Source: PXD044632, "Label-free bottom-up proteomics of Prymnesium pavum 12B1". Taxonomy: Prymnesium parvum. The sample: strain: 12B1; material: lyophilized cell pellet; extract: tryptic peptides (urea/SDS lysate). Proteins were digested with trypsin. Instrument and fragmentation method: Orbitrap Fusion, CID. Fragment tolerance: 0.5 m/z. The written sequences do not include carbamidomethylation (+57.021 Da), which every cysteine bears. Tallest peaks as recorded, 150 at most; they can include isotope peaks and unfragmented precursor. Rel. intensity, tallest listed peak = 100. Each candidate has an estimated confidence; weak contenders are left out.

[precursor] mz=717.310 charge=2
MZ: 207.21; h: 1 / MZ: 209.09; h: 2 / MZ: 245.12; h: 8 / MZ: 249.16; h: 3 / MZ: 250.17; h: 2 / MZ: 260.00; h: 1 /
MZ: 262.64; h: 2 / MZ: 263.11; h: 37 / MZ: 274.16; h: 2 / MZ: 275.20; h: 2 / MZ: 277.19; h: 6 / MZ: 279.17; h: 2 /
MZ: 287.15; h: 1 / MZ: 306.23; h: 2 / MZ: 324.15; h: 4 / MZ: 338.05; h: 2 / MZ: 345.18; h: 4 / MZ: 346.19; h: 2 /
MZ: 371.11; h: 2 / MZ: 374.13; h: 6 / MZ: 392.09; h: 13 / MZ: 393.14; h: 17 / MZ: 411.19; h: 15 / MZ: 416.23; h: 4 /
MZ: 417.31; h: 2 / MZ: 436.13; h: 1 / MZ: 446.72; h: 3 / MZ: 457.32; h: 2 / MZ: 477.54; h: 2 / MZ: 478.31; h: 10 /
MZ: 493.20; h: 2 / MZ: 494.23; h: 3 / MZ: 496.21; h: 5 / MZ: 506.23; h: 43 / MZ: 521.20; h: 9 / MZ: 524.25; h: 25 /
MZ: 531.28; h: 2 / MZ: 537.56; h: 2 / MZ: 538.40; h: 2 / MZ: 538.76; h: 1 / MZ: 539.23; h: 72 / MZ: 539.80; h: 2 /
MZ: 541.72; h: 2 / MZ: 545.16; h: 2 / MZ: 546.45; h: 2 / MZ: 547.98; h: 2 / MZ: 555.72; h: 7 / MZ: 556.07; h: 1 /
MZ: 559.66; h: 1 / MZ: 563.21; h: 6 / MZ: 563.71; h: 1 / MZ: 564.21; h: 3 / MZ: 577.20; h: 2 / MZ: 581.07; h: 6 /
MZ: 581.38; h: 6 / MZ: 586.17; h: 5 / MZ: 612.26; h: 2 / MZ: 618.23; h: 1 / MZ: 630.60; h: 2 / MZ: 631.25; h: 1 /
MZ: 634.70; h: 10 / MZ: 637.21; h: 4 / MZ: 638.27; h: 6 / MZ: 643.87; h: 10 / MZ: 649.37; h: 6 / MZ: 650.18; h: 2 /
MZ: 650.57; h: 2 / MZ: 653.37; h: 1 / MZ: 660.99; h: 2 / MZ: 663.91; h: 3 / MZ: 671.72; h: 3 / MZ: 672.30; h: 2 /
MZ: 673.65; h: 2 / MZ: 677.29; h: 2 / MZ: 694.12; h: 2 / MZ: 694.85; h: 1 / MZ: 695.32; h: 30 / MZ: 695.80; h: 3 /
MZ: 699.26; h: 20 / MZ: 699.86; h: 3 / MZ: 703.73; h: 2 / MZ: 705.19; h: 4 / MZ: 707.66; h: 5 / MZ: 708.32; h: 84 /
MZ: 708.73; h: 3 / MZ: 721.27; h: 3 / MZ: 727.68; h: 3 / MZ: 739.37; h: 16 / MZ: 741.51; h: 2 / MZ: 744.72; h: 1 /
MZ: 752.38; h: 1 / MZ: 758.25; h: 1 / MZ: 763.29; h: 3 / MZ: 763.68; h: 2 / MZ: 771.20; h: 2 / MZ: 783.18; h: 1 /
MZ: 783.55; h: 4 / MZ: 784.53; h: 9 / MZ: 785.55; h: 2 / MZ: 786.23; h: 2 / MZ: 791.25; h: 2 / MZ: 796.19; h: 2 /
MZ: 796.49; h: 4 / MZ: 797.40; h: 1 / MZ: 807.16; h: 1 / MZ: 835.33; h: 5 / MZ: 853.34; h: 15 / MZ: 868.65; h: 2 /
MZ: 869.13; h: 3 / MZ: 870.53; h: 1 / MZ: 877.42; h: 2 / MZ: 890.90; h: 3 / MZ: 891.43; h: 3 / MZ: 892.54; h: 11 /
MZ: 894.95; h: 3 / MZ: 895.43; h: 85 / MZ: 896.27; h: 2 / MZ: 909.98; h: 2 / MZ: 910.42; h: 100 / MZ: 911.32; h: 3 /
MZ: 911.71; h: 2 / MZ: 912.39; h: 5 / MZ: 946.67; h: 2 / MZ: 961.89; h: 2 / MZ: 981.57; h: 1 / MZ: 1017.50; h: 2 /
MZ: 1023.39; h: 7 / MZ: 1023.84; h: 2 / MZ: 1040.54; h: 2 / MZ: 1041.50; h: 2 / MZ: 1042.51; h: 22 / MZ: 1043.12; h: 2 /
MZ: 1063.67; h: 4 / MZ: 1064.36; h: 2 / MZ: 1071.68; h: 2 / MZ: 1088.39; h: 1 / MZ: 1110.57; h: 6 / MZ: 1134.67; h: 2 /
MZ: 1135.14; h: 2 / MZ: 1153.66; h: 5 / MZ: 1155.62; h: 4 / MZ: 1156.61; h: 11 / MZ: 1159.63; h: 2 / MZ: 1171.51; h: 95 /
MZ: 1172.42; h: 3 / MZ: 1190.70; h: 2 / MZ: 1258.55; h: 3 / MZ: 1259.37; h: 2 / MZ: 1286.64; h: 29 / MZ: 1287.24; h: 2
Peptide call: [Gln->pyro-Glu]-QPDSLGGTRFEDE
Confidence: 99%
Modified residues: cyclisation to pyroglutamate on the N-terminus; Molecular formula: C60H88N16O25; Monoisotopic mass: 1432.6107 Da; Share of listed intensity explained: 70%; Source protein: Uncharacterized protein (AB1Y20_018466, A0AB34JNF3); Location: 103-115; Protein's organism: Prymnesium parvum; Order not shown by the fragments: Q1-D3
Matched peaks: y2 at 263.11, y3 at 392.09, y4 at 539.23, y5 at 695.32, y7 at 853.34, y8 at 910.42, y9 at 1023.39, y10 at 1110.57, b3 at 324.15, b4 at 411.19, b5 at 524.25, b6 at 581.38, b7 at 638.27, b8 at 739.37, b9 at 895.43, b10 at 1042.51, b11 at 1171.51, b12 at 1286.64, b12 2+ at 643.87, y2-H2O at 245.12, y3-H2O at 374.13, y4-H2O at 521.20, y7-H2O at 835.33, b4-H2O at 393.14, b5-H2O at 506.23, b6-H2O at 563.21, b8-H2O at 721.27, a5 at 496.21, a12 at 1258.55, prec-H2O 2+ at 708.32, b9 isotope at 896.27, y8 isotope at 911.32, b11 isotope at 1172.42